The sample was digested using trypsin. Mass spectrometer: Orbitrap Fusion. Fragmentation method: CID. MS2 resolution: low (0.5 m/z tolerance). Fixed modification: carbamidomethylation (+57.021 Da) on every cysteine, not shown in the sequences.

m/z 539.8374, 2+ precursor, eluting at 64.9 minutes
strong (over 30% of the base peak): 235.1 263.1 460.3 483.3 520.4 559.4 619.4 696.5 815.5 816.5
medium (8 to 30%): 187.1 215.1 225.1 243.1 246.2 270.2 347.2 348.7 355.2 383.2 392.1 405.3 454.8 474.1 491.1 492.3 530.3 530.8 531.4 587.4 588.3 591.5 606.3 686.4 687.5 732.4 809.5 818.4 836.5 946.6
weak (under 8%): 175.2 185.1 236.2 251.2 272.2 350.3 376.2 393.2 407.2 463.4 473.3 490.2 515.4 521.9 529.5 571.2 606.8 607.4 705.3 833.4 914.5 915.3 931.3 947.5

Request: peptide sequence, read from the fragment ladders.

The precursor sits at m/z 539.8374 with charge 2+, so the neutral mass is 1077.660 Da.

For the y series, read from the C-terminus and start from water plus a proton (19.018):
y1 175.2: +156.2 = R
y2 246.2: +71.0 = A
y3 347.2: +101.0 = T
y4 460.3: +113.1 = L/I
y5 559.4: +99.1 = V
y6 696.5: +137.1 = H
y7 809.5: +113.0 = L/I
Beyond the last y ion, up to the whole peptide (MH+): 269.2 = possibly L/I + R (order not shown)

b ions, from the N-terminus, starting at a proton (1.007):
b(n) 270.2: +269.2 = possibly L/I + R (order not shown)
b(n) 383.2: +113.0 = L/I
b(n) 520.4: +137.2 = H
b(n) 619.4: +99.0 = V
b(n) 732.4: +113.0 = L/I
b(n) 833.4: +101.0 = T
Whole peptide (MH+, less water) minus the last b ion: 227.3 = possibly A + R, or K/Q + V, or L/I + N (order not shown)

These singly charged ions give only part of the sequence: [269.2 Da]LHVLTAR. L is written for L/I.

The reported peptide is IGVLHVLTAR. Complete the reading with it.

IGV accounts for the 269.2 gap (calc. 269.174).
Its calculated mass is 1077.666 Da, and the precursor gives 1077.660.

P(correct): 0.99
Annotation: y1+ (175.2), y2+ (246.2), y3+ (347.2), y4+ (460.3), y5+ (559.4), y6+ (696.5), y6++ (348.7), y7+ (809.5), y7++ (405.3), y8++ (454.8), y9++ (483.3), b3+ (270.2), b4+ (383.2), b5+ (520.4), b6+ (619.4), b7+ (732.4), b8+ (833.4), b8-H2O+ (815.5), a4+ (355.2), a5+ (492.3), parent-H2O++ (530.8), b8-H2O+ 13C (816.5)